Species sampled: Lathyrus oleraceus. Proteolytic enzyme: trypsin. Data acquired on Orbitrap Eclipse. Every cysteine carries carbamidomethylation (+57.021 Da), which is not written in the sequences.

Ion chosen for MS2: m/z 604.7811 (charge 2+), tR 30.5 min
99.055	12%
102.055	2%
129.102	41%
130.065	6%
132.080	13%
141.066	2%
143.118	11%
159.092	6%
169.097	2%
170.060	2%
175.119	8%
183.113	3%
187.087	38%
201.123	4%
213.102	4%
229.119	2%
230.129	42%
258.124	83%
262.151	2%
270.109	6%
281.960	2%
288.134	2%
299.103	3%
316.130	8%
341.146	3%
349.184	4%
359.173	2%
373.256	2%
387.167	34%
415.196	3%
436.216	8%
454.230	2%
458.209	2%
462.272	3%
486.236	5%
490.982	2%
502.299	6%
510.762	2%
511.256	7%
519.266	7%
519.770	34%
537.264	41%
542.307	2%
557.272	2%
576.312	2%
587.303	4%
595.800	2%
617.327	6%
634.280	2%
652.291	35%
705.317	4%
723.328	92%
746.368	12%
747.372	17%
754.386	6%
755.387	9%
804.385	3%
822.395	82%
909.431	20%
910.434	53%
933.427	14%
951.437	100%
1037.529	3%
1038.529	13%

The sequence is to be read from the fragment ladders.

The precursor is at m/z 604.7811, its charge is 2+, and its neutral mass is 1207.548 Da.

y ladder, starting at 19.018 for water plus a proton, read from the C-terminus:
y1 175.119: +156.101 = R
y2 262.151: +87.032 = S
y3 349.184: +87.033 = S
y4 436.216: +87.032 = S
y5 537.264: +101.048 = T
y6 652.291: +115.027 = D
y7 723.328: +71.037 = A
y8 822.395: +99.067 = V
y9 951.437: +129.042 = E
Delta (MH+ - last y): 257.12 = a gap that fits A + W, or E + K, or E + Q (order open)

b series read N-terminus first; origin at a proton (1.007):
b2 258.124: +257.117 = a gap that fits A + W, or E + Q (order open)
b3 387.167: +129.043 = E
b4 486.236: +99.069 = V
b5 557.272: +71.036 = A

These singly charged ions give only part of the sequence: [gap 257.117]EVADTSSSR.

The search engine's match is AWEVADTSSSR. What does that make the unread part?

The gap of 257.117 is AW, calculated 257.116.
The peptide's calculated mass is 1207.547 Da.

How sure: confident, 99%
Peaks accounted for: 951.437 [y9], 723.328 [y7], 258.124 [b2], 822.395 [y8], 230.129 [a2], 537.264 [y5], 652.291 [y6], 387.167 [b3], 933.427 [y9-18], 175.119 [y1], 436.216 [y4], 316.130 [internal WE], 159.092 [immonium W], 486.236 [b4], 705.317 [y7-18], 201.123 [internal EV-28], 349.184 [y3], 804.385 [y8-18], 415.196 [internal WEV], 634.280 [y6-18], 262.151 [y2], 229.119 [internal EV], 102.055 [immonium E], 557.272 [b5], 288.134 [internal WE-28], 359.173 [a3]
Looks chimeric with: GIKYEDEVVR [z=2] - 373.256 [y3], 462.272 [b4], 502.299 [y4], 617.327 [y5], 746.368 [y6], 909.431 [y7], 1037.529 [y8]